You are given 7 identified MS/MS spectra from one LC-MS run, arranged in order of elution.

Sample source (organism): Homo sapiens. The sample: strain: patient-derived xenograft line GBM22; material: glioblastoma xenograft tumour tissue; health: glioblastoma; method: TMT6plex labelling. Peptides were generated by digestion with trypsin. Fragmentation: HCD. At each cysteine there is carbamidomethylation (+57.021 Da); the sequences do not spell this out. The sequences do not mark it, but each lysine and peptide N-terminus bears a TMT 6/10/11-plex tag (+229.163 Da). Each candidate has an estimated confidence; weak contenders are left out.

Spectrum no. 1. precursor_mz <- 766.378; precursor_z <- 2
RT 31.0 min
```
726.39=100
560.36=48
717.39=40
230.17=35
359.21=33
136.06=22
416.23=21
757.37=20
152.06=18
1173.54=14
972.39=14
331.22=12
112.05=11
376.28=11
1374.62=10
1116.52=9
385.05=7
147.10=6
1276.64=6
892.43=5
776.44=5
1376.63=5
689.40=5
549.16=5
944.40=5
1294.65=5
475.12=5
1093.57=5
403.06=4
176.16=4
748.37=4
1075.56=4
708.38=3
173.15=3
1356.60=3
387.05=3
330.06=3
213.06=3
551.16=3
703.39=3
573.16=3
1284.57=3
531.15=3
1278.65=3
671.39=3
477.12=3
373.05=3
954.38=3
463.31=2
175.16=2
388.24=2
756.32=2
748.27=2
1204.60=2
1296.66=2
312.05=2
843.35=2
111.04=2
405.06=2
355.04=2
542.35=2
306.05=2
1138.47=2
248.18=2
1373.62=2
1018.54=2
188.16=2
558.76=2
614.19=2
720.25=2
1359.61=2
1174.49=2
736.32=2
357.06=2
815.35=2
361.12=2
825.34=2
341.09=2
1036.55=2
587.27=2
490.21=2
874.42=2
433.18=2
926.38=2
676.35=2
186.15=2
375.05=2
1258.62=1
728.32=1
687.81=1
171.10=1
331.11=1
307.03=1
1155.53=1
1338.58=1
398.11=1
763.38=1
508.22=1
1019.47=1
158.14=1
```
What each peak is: 230.17 -> intact tag | 331.22 -> a1 | 341.09 -> int(PY(ph)) | 359.21 -> b1 | 376.28 -> y1 | 388.24 -> a2 | 398.11 -> int(GPY(ph)) | 416.23 -> b2 | 463.31 -> y2 | 542.35 -> y3-H2O | 558.76 -> y7 2+ | 560.36 -> y3 | 587.27 -> y8 2+ | 671.39 -> y4-H2O | 689.40 -> y4 | 717.39 -> parent-H3PO4 2+ | 728.32 -> a4 | 756.32 -> b4 | 757.37 -> parent-H2O 2+ | 776.44 -> y5 | 815.35 -> a5 | 825.34 -> b5-H2O | 843.35 -> b5 | 944.40 -> a6 | 954.38 -> b6-H2O | 972.39 -> b6 | 1019.47 -> y6 | 1116.52 -> y7 | 1138.47 -> b8-H2O | 1155.53 -> y8-H2O | 1173.54 -> y8
Peptide: EGPY(ph)SEPSK, 0.99
Calculated mass: 1530.7373 Da

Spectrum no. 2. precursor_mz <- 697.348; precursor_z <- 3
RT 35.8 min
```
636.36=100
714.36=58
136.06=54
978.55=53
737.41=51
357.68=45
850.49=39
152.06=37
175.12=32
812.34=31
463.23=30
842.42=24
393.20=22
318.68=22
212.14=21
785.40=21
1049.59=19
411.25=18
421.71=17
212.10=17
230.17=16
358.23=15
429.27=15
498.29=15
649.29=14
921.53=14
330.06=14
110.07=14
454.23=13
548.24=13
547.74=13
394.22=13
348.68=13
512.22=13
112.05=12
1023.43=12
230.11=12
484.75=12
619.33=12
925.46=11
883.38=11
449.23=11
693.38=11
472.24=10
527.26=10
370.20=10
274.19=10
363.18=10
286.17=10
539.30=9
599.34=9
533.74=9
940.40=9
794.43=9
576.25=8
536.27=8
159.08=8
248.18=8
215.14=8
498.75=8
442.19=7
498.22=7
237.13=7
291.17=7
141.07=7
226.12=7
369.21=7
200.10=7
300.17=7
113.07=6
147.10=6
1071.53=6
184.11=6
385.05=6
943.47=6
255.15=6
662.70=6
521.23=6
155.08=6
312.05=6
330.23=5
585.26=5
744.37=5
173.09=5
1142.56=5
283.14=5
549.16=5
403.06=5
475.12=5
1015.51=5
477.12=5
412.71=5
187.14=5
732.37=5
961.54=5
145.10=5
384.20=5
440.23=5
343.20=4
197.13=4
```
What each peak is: 110.07 -> H immonium | 141.07 -> int(GT-H2O) | 145.10 -> int(TA-CO) | 155.08 -> int(TA-H2O) | 159.08 -> int(GT) | 173.09 -> int(TA) | 175.12 -> y1 | 187.14 -> int(LT-CO) | 197.13 -> int(LT-H2O) | 200.10 -> int(AGA) | 212.10 -> int(AGT-H2O) | 215.14 -> int(LT) | 226.12 -> int(PQ) | 230.11 -> int(AGT) | 230.17 -> intact tag | 237.13 -> int(HV) | 274.19 -> y2 | 286.17 -> int(ALT) | 318.68 -> y5 2+ | 330.23 -> a1 | 343.20 -> int(GALT) | 358.23 -> b1 | 363.18 -> int(PQH) | 369.21 -> y6 2+ | 394.22 -> y3-NH3 | 411.25 -> y3 | 429.27 -> b2 | 498.29 -> b3-H3PO4 | 539.30 -> y4 | 599.34 -> b4-H3PO4 | 619.33 -> y5-NH3 | 636.36 -> y5 | 714.36 -> b5-H3PO4 | 737.41 -> y6 | 785.40 -> b6-H3PO4 | 812.34 -> b5 | 842.42 -> b7-H3PO4 | 850.49 -> y7 | 883.38 -> b6 | 921.53 -> y8 | 940.40 -> b7 | 943.47 -> b8-H3PO4 | 978.55 -> y9 | 1023.43 -> b8-H2O | 1049.59 -> y10 | 1071.53 -> b10-H3PO4 | 1142.56 -> b11-H3PO4
Peptide: QAS(ph)TDAGTAGALTPQHVR, 0.90; QAST(ph)DAGTAGALTPQHVR, 0.05
The fragments leave the site open.
Calculated mass: 2089.0156 Da

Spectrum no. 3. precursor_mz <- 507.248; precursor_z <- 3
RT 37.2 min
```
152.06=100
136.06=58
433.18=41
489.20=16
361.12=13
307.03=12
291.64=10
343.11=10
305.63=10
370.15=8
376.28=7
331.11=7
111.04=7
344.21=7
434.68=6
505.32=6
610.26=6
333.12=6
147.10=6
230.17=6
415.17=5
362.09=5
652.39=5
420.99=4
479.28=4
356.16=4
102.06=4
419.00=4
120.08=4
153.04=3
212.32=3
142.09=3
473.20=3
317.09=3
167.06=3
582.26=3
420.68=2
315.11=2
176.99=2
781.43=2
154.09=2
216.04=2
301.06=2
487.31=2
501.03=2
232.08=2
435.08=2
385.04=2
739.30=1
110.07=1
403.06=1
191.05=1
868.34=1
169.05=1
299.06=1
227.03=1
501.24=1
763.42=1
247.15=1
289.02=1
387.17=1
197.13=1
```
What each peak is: 102.06 -> E immonium | 110.07 -> H immonium | 120.08 -> F immonium | 216.04 -> Y(ph) immonium | 230.17 -> intact tag | 305.63 -> b2 2+ | 370.15 -> b3 2+ | 376.28 -> y1 | 434.68 -> b4 2+ | 473.20 -> b1 | 487.31 -> y2-H2O | 501.24 -> parent-H2O 3+ | 505.32 -> y2 | 582.26 -> a2 | 610.26 -> b2 | 652.39 -> y3 | 739.30 -> b3 | 763.42 -> y4-H2O | 781.43 -> y4 | 868.34 -> b4
Peptide: Y(ph)HEEFEK, 0.99
Calculated mass: 1518.7162 Da

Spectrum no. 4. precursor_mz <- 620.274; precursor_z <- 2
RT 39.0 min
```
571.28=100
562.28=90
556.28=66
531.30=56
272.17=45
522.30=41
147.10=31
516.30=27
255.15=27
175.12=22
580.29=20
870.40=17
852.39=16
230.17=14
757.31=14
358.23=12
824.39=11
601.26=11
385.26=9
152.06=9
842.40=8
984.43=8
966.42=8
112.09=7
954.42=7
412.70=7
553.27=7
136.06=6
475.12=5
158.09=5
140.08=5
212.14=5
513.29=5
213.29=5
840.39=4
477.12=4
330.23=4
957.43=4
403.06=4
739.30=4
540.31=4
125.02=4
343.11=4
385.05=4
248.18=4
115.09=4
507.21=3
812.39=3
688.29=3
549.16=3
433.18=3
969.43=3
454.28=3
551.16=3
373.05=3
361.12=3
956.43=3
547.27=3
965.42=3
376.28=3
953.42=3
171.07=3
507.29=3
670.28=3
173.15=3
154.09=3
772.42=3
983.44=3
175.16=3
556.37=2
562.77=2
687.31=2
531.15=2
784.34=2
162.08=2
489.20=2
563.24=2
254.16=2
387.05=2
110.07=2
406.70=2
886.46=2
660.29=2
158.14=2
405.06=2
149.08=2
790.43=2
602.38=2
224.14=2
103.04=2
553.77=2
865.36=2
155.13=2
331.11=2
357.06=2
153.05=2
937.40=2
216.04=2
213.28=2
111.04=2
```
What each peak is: 112.09 -> R-NH3 immonium | 158.09 -> y1-NH3 | 175.12 -> y1 | 216.04 -> Y(ph) immonium | 230.17 -> intact tag | 254.16 -> y2-H2O | 255.15 -> y2-NH3 | 272.17 -> y2 | 330.23 -> a1 | 358.23 -> b1 | 385.26 -> y3 | 454.28 -> y4-H3PO4 | 571.28 -> parent-H3PO4 2+ | 601.26 -> b2 | 660.29 -> a3 | 670.28 -> b3-H2O | 688.29 -> b3 | 757.31 -> b4-H3PO4 | 784.34 -> y6-H3PO4 | 870.40 -> b5-H3PO4
Peptide: QY(ph)SS(ph)LPR, 0.95
Calculated mass: 1238.5301 Da

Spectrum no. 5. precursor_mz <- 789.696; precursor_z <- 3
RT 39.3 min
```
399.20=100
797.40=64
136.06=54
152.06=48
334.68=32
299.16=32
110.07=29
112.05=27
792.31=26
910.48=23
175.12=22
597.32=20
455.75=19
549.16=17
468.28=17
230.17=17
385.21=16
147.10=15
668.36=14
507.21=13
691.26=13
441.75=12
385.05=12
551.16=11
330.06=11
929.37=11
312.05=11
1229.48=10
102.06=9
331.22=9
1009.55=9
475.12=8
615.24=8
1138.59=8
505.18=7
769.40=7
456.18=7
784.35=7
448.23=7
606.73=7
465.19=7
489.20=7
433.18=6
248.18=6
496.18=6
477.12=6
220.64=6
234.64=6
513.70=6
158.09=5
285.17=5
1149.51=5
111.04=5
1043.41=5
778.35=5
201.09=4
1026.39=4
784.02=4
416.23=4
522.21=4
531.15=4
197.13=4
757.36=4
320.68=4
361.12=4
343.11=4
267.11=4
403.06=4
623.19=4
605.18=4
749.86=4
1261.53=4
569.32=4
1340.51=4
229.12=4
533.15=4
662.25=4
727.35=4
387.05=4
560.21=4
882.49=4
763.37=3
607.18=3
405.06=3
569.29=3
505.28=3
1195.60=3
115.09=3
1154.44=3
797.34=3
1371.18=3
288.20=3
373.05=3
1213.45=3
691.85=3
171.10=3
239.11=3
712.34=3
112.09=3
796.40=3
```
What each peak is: 102.06 -> E immonium | 110.07 -> H immonium | 112.09 -> R-NH3 immonium | 158.09 -> y1-NH3 | 175.12 -> y1 | 201.09 -> int(EA) | 229.12 -> int(VE) | 230.17 -> intact tag | 234.64 -> b2 2+ | 239.11 -> int(HT) | 267.11 -> int(HE) | 288.20 -> y2 | 299.16 -> b3 2+ | 331.22 -> b1 | 334.68 -> b4 2+ | 399.20 -> b5 2+ | 448.23 -> y3 | 455.75 -> b6 2+ | 456.18 -> y6-H2O 2+ | 465.19 -> y6 2+ | 468.28 -> b2 | 505.28 -> b7 2+ | 513.70 -> y7-NH3 2+ | 522.21 -> y7 2+ | 569.32 -> a3 | 597.32 -> b3 | 606.73 -> y9-NH3 2+ | 615.24 -> y9 2+ | 668.36 -> b4 | 691.26 -> y4 | 769.40 -> a5 | 784.02 -> parent-NH3 3+ | 784.35 -> parent-NH3 3+ isotope | 792.31 -> y5 | 797.40 -> b5 | 882.49 -> a6 | 910.48 -> b6 | 929.37 -> y6 | 1009.55 -> b7 | 1026.39 -> y7-NH3 | 1043.41 -> y7 | 1138.59 -> b8 | 1154.44 -> y8-H2O | 1229.48 -> y9 | 1340.51 -> y10-H2O
Peptide: THEAEIVEGENHTY(ph)CIR, 0.99
Calculated mass: 2366.0565 Da

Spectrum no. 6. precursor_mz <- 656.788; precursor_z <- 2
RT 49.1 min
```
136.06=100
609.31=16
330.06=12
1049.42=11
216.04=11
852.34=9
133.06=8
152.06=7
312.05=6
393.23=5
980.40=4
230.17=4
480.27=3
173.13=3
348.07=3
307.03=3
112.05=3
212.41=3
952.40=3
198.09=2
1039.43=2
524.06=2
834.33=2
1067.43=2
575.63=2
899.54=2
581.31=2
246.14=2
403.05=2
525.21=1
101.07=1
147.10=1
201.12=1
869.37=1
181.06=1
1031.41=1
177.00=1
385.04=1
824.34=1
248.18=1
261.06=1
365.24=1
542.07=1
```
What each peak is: 101.07 -> Q immonium | 133.06 -> y1 | 216.04 -> Y(ph) immonium | 230.17 -> intact tag | 246.14 -> y2 | 365.24 -> a1 | 393.23 -> b1 | 480.27 -> b2 | 581.31 -> a3 | 609.31 -> b3 | 824.34 -> a4 | 834.33 -> b4-H2O | 852.34 -> b4 | 952.40 -> a5 | 980.40 -> b5 | 1039.43 -> a6 | 1049.42 -> b6-H2O | 1067.43 -> b6
Peptide: YSEY(ph)QSIN, 0.99
Calculated mass: 1311.5587 Da

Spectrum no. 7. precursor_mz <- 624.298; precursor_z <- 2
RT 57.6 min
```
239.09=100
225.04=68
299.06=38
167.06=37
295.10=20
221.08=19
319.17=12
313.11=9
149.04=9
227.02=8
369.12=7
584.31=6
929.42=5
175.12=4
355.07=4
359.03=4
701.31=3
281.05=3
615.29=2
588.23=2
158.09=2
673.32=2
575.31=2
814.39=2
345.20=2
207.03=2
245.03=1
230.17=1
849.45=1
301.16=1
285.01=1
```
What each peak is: 158.09 -> y1-NH3 | 175.12 -> y1 | 230.17 -> intact tag | 301.16 -> y3-H2O | 319.17 -> y3 | 345.20 -> b1 | 575.31 -> parent-H3PO4 2+ | 588.23 -> b2 | 615.29 -> parent-H2O 2+ | 673.32 -> a3 | 701.31 -> b3 | 814.39 -> b4 | 929.42 -> b5
Peptide: DY(ph)LIDGSR, 0.90
Calculated mass: 1246.5798 Da